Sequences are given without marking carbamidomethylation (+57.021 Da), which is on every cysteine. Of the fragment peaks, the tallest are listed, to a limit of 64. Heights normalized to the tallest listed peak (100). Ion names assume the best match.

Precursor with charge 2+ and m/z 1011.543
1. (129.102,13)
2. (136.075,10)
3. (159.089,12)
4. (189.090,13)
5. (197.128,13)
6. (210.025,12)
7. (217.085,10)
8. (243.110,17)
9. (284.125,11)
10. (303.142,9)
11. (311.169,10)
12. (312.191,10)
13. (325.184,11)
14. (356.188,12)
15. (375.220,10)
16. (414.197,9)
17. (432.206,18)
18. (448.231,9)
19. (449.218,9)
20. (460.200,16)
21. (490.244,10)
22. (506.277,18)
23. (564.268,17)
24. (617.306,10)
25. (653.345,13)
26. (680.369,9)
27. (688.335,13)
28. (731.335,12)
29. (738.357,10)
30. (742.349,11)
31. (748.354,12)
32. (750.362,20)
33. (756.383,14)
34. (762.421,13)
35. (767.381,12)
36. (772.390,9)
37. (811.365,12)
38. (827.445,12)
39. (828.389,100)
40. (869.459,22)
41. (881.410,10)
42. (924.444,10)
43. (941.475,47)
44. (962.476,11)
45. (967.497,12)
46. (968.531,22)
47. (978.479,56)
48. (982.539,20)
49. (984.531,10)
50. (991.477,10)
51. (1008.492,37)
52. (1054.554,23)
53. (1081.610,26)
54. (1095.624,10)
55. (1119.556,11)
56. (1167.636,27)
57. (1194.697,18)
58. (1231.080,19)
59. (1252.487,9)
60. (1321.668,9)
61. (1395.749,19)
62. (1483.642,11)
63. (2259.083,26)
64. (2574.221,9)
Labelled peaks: 731.335 is y6, 828.389 is y7, 941.475 is y8, 1054.554 is y9, 1167.636 is y10, 1395.749 is y12, 197.128 is b2, 968.531 is b9, 1081.610 is b10, 1194.697 is b11, 129.102 is y1-H2O, 811.365 is y7-NH3, 924.444 is y8-NH3, 312.191 is internal-PLT, 325.184 is internal-IPN, 136.075 is immonium Y
Candidate sequences:
#1 VPLTSEDLLIIPNSYYGK, 0.45
#2 VPLTSEDLLLIPNSYYGK, 0.45
These differ only by I and L, which have the same mass.
Measured neutral mass: 2021.071 Da

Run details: Organism of origin: Bacillus thuringiensis. Protein (10 µg) reduced with DTT, alkylated with iodoacetamide, trypsin digested; nanoLC on C18 (7–40% acetonitrile, 20 min) with data-dependent acquisition on a TripleTOF 6600plus. enzyme=trypsin. Analysis was carried out on TripleTOF 6600.